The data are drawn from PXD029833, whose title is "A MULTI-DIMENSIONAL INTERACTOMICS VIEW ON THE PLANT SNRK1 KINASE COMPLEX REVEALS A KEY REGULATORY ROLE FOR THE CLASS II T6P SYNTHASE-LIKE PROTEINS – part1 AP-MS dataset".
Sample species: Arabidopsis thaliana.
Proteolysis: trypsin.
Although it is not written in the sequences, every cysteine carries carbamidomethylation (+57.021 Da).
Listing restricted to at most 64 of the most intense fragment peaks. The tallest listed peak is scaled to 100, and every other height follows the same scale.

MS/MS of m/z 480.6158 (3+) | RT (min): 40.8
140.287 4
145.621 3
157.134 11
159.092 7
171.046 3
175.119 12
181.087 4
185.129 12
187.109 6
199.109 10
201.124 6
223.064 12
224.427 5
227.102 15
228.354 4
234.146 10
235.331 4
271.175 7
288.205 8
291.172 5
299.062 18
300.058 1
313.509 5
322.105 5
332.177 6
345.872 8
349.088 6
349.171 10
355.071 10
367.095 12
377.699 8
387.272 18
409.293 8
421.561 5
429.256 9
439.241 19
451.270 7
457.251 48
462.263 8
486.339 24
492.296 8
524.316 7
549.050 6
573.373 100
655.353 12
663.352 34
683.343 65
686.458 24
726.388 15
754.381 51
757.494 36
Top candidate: RGAATPEALSVVLR (99%)
Mods: none
Elemental formula: C62H110N20O19
Theoretical neutral mass: 1438.8256 Da
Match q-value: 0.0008
Neutral mass: 1438.826 Da
Residues the ladder does not order: R1-T5, P6-E7
Ions assigned: AL-CO internal at 157.13, y1 at 175.12, AL internal at 185.13, SV internal at 187.11, TP internal at 199.11, LS internal at 201.12, PE internal at 227.10, y2-NH3 at 271.18, y2 at 288.21, b8++ at 377.70, y3 at 387.27, a5 at 429.26, b5-H2O at 439.24, b5 at 457.25, y4 at 486.34, y9++ at 492.30, y5 at 573.37, a7 at 655.35, b7 at 683.34, y6 at 686.46, a8 at 726.39, b8 at 754.38, y7 at 757.49